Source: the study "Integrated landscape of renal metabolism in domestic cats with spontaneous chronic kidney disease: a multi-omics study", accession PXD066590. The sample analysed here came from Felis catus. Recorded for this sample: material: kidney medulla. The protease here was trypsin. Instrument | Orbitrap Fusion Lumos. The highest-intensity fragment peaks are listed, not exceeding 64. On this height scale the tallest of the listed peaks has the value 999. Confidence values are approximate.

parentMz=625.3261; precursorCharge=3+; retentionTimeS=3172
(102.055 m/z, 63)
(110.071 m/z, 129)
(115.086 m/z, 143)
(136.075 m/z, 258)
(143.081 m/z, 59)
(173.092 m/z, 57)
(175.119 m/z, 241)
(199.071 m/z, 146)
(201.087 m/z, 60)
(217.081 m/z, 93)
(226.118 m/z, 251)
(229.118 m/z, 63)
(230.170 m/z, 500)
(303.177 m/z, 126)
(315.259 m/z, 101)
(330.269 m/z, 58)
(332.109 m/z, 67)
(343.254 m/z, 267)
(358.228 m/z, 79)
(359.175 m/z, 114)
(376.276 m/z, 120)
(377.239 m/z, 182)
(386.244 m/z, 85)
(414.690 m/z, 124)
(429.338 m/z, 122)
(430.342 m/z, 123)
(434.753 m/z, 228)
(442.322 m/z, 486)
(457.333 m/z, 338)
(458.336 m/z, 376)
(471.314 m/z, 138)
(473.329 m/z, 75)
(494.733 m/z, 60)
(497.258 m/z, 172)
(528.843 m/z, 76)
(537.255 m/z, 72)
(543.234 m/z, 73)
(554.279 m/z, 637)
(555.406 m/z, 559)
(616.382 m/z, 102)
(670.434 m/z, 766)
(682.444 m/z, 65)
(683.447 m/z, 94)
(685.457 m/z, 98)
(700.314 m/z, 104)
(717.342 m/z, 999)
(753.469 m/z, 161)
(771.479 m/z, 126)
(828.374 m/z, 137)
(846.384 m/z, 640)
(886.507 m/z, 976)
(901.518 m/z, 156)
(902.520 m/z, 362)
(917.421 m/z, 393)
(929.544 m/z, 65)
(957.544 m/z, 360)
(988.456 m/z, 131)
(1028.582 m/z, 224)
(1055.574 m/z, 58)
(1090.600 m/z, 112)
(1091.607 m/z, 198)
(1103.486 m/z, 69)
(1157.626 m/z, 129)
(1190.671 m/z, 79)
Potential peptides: {"(tmt)-IVLDTDAAEYGGHQR": "almost certain, 99%"}
Theoretical neutral mass: 1872.9533 Da | Mass error: +1.7 ppm | Bonds covered: 13 of 14 | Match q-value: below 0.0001 | From protein: 1,4-alpha-glucan-branching enzyme (GBE1, Q6T308) | Position in protein: 645-659 | Species: Felis catus | Observed mass: 1872.956 Da | Order taken from the database: G12-H13
Interpreted peaks: E immonium 102.055, H immonium 110.071, internal-AA-CO 115.086, Y immonium 136.075, internal-AA 143.081, internal-AE-CO 173.092, y1 175.119, internal-DT-H2O 199.071, internal-AE 201.087, internal-DT 217.081, internal-LD 229.118, tag ion 230.170, y2 303.177, a1 315.259, internal-DTD 332.109, b1 343.254, y6^2 359.175, y7-H2O^2 414.690, b2 442.322, y9^2 494.733, y4 497.258, y5-NH3 537.255, y5 554.279, b3 555.406, b4 670.434, y6-NH3 700.314, y6 717.342, b5-H2O 753.469, b5 771.479, y7-H2O 828.374, y7 846.384, b6 886.507, y8 917.421, a7 929.544, b7 957.544, y9 988.456, b8 1028.582, y10 1103.486, b9 1157.626